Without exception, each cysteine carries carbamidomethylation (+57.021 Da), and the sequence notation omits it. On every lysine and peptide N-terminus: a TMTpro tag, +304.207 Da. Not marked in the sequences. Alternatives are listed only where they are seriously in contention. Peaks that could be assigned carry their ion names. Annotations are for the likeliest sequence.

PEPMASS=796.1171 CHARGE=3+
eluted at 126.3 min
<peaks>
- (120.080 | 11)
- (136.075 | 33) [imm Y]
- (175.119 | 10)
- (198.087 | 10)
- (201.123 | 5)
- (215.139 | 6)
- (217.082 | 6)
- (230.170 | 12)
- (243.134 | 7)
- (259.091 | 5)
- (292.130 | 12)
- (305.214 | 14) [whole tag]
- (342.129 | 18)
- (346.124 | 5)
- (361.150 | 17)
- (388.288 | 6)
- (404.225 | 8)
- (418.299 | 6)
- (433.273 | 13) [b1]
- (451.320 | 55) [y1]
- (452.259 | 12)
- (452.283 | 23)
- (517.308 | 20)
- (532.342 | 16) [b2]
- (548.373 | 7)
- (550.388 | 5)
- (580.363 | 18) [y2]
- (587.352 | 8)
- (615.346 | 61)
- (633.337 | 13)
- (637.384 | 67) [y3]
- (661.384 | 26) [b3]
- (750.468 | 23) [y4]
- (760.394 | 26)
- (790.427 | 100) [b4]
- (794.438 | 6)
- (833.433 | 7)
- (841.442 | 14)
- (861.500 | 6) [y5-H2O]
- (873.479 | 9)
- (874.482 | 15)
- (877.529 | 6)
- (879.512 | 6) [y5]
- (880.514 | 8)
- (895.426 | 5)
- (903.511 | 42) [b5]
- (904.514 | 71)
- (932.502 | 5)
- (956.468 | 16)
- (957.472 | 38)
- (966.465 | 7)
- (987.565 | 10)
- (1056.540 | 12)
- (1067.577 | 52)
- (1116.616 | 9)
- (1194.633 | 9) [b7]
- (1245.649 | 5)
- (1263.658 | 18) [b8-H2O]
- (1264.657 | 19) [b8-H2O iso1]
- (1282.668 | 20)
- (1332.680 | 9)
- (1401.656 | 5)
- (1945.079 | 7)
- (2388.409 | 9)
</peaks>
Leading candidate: QVEELYQSLLELGEK (confidence 99%)
Mods: only the fixed ones
Monoisotopic mass: 2385.3288 Da
Explained intensity: 41%
Backbone bonds with an ion: 11 of 14
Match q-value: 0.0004
From protein: Spectrin alpha chain, non-erythrocytic 1 (Sptan1, P16546)
Position in protein: 1068-1082
Taxon: Mus musculus
Precursor neutral mass: 2385.329 Da

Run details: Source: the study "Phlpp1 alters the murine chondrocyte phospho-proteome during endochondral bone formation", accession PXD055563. This sample is of Mus musculus origin. The sample: material: chondrocytes; extract: total protein (unenriched); fraction: 07. Digest: trypsin. Instrument | Orbitrap Fusion Lumos.